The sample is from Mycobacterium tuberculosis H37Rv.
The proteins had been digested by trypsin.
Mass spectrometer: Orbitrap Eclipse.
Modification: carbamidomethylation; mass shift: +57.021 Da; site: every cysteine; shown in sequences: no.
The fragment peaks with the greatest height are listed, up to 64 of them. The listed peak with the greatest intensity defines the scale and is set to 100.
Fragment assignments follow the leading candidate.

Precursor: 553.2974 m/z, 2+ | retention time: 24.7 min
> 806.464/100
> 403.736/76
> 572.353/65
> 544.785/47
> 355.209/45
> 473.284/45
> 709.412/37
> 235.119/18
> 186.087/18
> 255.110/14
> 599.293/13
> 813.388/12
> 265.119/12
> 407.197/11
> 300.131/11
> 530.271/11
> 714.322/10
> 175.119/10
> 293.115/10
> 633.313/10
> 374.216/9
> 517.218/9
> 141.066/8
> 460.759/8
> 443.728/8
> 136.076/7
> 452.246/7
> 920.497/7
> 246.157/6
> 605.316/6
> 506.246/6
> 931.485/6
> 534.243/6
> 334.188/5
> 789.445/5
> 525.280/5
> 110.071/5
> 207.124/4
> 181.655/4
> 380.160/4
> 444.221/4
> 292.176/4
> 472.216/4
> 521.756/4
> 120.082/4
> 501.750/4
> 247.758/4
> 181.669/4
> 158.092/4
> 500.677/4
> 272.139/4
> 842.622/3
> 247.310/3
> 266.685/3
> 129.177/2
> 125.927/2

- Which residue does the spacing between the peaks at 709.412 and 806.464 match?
  The match is proline (P): gap 97.052, residue mass 97.053.

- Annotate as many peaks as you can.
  {"y7": 806.464, "y7^2": 403.736, "y5": 572.353, "parent-17^2": 544.785, "y6^2": 355.209, "y4": 473.284, "y6": 709.412, "internal PH": 235.119, "b3": 186.087, "b4": 300.131, "y1": 175.119, "b7": 633.313, "y3": 374.216, "b6-17": 517.218, "y8^2": 460.759, "y8-17^2": 452.246, "y2": 246.157, "a7": 605.316, "a6": 506.246, "b10": 931.485, "b6": 534.243, "internal PHV": 334.188, "y7-17": 789.445, "immonium H": 110.071, "internal PH-28": 207.124, "b5-17": 380.160, "a3": 158.092}

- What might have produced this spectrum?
  GGANPHVVQAR (confident, 99%)